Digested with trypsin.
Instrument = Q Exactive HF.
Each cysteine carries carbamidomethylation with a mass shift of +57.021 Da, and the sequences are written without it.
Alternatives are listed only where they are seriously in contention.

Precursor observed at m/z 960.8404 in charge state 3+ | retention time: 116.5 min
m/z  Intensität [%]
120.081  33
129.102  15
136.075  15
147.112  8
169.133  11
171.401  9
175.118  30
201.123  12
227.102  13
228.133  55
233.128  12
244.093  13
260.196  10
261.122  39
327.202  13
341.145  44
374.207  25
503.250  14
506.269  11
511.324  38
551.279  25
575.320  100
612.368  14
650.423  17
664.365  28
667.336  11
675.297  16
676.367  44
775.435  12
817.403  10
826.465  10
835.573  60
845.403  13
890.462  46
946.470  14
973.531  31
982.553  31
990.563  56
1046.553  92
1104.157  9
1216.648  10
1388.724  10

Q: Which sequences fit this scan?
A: LNVPENPIIPYIEGDGIGVDVTPAM[+15.9949]LK, near certain, 99%

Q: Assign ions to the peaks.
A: 575.320 -> y(5), 1046.553 -> y(10), 990.563 -> b(9), 228.133 -> b(2), 890.462 -> y(8), 341.145 -> internal PEN, 676.367 -> y(6), 261.122 -> internal PY, 511.324 -> y(5)-CH4SO, 973.531 -> b(9)-NH3, 982.553 -> y(10)-CH4SO, 664.365 -> internal PENPII, 374.207 -> internal IPY, 551.279 -> internal PENPI, 675.297 -> internal PYIEGD, 129.102 -> y(1)-H2O, 136.075 -> imm Y, 503.250 -> internal PYIE, 612.368 -> y(6)-CH4SO, 244.093 -> internal EN, 327.202 -> b(3), 227.102 -> internal PE, 775.435 -> y(7), 201.123 -> internal VT, 233.128 -> internal PY-CO, 667.336 -> b(6), 260.196 -> y(2), 826.465 -> y(8)-CH4SO, 1216.648 -> y(12), 147.112 -> y(1)